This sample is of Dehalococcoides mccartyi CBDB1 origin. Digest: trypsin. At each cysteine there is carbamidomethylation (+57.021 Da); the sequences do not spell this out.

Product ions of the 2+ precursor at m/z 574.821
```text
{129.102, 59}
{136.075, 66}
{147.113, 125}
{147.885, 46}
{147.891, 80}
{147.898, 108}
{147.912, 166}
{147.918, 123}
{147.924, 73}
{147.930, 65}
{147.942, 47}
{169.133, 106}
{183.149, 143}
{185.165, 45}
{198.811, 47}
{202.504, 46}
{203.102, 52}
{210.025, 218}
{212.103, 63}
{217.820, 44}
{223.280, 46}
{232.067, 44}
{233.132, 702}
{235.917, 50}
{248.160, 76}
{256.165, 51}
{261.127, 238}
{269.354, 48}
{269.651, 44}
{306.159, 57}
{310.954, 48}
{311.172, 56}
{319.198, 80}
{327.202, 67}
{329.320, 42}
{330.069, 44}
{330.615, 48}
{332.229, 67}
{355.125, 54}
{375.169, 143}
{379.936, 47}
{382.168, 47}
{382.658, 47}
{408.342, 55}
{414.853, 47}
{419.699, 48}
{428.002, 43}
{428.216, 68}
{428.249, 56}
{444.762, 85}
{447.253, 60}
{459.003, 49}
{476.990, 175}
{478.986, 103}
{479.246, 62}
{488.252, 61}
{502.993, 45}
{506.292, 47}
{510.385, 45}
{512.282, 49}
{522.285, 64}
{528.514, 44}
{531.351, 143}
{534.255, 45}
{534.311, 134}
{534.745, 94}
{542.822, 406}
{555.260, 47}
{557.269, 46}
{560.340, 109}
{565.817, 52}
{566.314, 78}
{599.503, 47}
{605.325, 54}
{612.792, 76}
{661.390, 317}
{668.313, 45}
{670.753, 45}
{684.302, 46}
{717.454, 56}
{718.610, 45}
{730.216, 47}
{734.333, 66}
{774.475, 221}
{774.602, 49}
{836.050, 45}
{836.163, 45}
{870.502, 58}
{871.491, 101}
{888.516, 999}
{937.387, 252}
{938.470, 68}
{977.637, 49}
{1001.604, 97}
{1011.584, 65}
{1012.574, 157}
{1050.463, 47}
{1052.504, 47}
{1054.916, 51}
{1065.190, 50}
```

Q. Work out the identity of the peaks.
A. 147.113 is y1, 332.229 is y3, 447.253 is y4, 560.340 is y5, 661.390 is y6, 774.475 is y7, 888.516 is y8, 444.762 is y8^2, 1001.604 is y9, 261.127 is b2, 375.169 is b3, 488.252 is b4, 129.102 is y1-H2O, 870.502 is y8-H2O, 871.491 is y8-NH3, 311.172 is b3-CH4SO, 233.132 is a2, 542.822 is p-CH4SO^2, 565.817 is p-H2O^2, 566.314 is p-NH3^2

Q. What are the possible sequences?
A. M[Oxidation]INLTIDGKK
Assignment confidence: 99%